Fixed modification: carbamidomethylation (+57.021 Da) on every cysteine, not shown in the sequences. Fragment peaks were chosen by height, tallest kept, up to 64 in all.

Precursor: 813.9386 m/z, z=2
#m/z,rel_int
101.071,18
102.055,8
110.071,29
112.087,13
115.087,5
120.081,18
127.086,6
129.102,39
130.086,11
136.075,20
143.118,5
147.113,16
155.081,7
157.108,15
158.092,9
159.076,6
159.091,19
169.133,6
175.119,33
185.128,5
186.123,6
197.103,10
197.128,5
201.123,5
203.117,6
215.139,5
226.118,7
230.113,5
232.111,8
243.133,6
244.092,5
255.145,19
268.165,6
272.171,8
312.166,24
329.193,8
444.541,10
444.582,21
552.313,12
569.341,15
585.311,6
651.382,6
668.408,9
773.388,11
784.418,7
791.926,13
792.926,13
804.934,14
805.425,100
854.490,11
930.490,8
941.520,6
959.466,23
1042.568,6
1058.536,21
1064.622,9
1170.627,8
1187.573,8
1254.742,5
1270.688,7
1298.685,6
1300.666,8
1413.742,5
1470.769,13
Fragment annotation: 175.119 = y1, 272.171 = y2, 329.193 = y3, 585.311 = y5, 773.388 = y7, 959.466 = y8, 1058.536 = y9, 1187.573 = y10, 1300.666 = y11, 1413.742 = y12, 1470.769 = y13, 569.341 = b5, 668.408 = b6, 854.490 = b7, 941.520 = b8, 1042.568 = b9, 1170.627 = b10, 1298.685 = b11, 157.108 = y1-H2O, 158.092 = y1-NH3, 255.145 = y2-NH3, 312.166 = y3-NH3, 197.103 = b2-NH3, 552.313 = b5-NH3, 651.382 = b6-NH3, 1270.688 = a11, 804.934 = prec-H2O++, 805.425 = prec-NH3++, 127.086 = int(GP-CO), 155.081 = int(GP), 215.139 = int(LE-CO), 230.113 = int(TQ), 243.133 = int(LE), 101.071 = immonium Q, 102.055 = immonium E, 112.087 = immonium R-NH3, 159.091 = immonium W
Shortlist:
* RGILEVWSTQQGPR	0.99
Formula: C71H115N23O21; Theoretical neutral mass: 1625.8638 Da; Precursor mass error: -0.7 ppm; Share of listed intensity explained: 63%; Protein match: Rab3 GTPase-activating protein non-catalytic subunit (RAB3GAP2, Q9H2M9); Position in protein: 472-485; Order not shown by the fragments: none

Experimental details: Sample organism: Homo sapiens. Conditions of this sample: clinical group: histologically normal; time: fetal; material: brain; extract: SDS-PAGE gel protein fractionation; method: gel fractionation, LTQ Orbitrap Velos; fraction: 07. Proteins were cut into peptides with trypsin. Spectra were acquired by HCD fragmentation.